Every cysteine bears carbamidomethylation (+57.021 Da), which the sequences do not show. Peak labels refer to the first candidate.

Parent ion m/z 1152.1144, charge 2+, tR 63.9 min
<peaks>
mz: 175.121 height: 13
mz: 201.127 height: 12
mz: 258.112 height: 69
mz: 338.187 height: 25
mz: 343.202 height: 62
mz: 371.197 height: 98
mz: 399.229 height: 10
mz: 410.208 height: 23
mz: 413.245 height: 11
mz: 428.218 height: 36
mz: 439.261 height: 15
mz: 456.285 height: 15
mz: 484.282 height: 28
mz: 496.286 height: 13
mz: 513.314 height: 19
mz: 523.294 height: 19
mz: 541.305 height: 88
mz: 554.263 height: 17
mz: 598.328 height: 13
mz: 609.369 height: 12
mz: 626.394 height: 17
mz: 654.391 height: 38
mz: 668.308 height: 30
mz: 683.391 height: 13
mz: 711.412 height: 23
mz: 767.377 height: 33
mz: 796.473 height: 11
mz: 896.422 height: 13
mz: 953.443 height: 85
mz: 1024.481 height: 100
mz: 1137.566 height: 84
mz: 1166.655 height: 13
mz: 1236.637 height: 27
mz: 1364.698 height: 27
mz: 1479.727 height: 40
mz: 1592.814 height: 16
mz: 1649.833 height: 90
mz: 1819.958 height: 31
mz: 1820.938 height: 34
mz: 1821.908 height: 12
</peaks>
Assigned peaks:
y1 +R: 175.12
y2 +Y: 338.19
y4 +SE: 554.26
y5 +N: 668.31
y6 +V: 767.38
y7 +E: 896.42
y8 +G: 953.44
y9 +A: 1024.48
y10 +I: 1137.57
y11 +V: 1236.64
y12 +Q: 1364.70
y13 +D: 1479.73
y14 +L: 1592.81
y15 +G: 1649.83
b3 +AAD: 258.11
b4 +I: 371.20
b5 +I: 484.28
b6 +G: 541.31
b7 +I: 654.39
b8 +G: 711.41
b12: 1166.66
b6-H2O: 523.29
b19-NH3: 1819.96
a4: 343.20
a5: 456.29
a7: 626.39
DIIG internal: 399.23
ADII internal: 413.25
Best match: AADIIGIGLDQVIAGEVNSEYR
Estimated confidence: confident, 99%
Modifications: none; Theoretical neutral mass: 2302.1805 Da; Error: +14.7 ppm; Intensity explained: 84%; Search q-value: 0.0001; Order not shown by the fragments: A1-D3, S19-E20

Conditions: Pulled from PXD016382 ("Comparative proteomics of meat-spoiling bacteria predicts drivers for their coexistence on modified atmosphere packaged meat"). Sample details: material: bacterial cells; medium: meat simulation medium; time: exponential growth phase. Digest: trypsin. The fragmentation method was HCD, and the measurements were made on Q Exactive HF-X.